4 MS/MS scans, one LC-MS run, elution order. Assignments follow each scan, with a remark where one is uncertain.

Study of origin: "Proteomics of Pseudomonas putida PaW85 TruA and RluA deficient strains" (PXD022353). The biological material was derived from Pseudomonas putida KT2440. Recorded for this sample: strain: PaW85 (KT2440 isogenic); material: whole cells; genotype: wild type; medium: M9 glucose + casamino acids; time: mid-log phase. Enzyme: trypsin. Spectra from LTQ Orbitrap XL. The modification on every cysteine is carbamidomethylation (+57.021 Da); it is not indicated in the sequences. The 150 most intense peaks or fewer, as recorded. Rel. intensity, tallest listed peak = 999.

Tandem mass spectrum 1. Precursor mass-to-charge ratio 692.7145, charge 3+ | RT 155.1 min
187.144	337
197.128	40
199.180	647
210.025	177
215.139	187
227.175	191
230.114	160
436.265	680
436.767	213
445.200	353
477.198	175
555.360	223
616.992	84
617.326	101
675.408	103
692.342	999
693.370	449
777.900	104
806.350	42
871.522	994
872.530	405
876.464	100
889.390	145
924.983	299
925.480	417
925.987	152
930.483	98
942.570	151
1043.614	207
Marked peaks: 187.144 [internal LT-CO] | 197.128 [internal PV] | 199.180 [a2] | 215.139 [internal LT] | 227.175 [b2] | 436.265 [y8²⁺] | 436.767 [y8²⁺ 13C] | 477.198 [internal PTYD] | 616.992 [y17³⁺] | 617.326 [y17³⁺ 13C] | 675.408 [y6] | 871.522 [y8] | 872.530 [y8 13C] | 876.464 [y16²⁺] | 924.983 [y17²⁺] | 925.480 [y17²⁺ 13C] | 925.987 [y17²⁺ 13C2] | 942.570 [y9] | 1043.614 [y10]
ID: ILPTYDSELTAPVAESLKK picked at isotope +1
Confidence: probable
Runners-up: none
Bond coverage: 6 of 18 | Measured neutral mass: 2075.122 Da (M+1 peak) | Stretches of unproven order: T4-L9, P12-V13, A14-K19

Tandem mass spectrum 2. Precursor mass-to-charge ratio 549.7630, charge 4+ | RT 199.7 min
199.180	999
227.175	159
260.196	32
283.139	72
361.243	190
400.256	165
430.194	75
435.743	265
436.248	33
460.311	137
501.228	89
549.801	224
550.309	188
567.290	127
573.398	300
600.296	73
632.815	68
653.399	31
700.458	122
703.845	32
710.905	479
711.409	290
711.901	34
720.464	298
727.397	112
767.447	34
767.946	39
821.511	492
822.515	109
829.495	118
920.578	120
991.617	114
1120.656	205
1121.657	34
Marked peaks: 400.256 [y4] | 567.290 [y10²⁺] | 632.815 [y11²⁺] | 703.845 [y13²⁺]
ID: CDESIALAAMYTANHFPGVK picked at isotope +1
Confidence: possible
Runners-up: none
Measured neutral mass: 2195.023 Da (M+1 peak)

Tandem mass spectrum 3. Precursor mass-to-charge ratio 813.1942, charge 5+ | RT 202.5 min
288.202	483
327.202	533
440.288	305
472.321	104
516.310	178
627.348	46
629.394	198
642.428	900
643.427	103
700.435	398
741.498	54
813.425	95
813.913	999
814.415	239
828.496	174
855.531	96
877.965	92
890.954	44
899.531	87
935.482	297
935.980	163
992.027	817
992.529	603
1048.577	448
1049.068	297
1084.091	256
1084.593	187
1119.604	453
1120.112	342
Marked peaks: 288.202 [y2] | 516.310 [y4] | 627.348 [y11²⁺] | 629.394 [y5] | 700.435 [y6] | 828.496 [y7] | 899.531 [y8]
ID: AGADSCRPEDLPEQYGLHDGKYFLSPEQAQAILDLR picked at isotope +2
Confidence: possible
Runners-up: AGADSCRPEDLPEQ[Deamidated]YGLHDGKYFLSPEQAQAILDLR picked at isotope +1 (unlikely)
A deamidated peptide is hard to tell from a heavier isotope of the unmodified one.
Measured neutral mass: 4060.935 Da (M+2 peak)

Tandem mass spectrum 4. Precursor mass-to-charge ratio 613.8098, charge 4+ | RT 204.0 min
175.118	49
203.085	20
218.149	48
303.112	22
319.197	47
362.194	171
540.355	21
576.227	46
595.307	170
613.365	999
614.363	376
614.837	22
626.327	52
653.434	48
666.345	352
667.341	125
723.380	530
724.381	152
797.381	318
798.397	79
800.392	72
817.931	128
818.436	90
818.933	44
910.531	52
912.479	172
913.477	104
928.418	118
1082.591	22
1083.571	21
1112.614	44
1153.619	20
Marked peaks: 203.085 [b2] | 218.149 [y2] | 303.112 [internal AAC] | 362.194 [y7²⁺] | 576.227 [b6] | 626.327 [y6] | 723.380 [y7] | 724.381 [y7 13C] | 798.397 [b16-H2O²⁺] | 817.931 [y15²⁺] | 818.436 [y15²⁺ 13C] | 818.933 [y15²⁺ 13C2]
ID: MAACAAAGIDADRIILDPGFGFAK picked at isotope +1
Confidence: probable
Runners-up: none
Bond coverage: 6 of 23 | Measured neutral mass: 2451.210 Da (M+1 peak) | Stretches of unproven order: M1-A2, A3-A6, A7-I9, D10-D17, G19-F22, A23-K24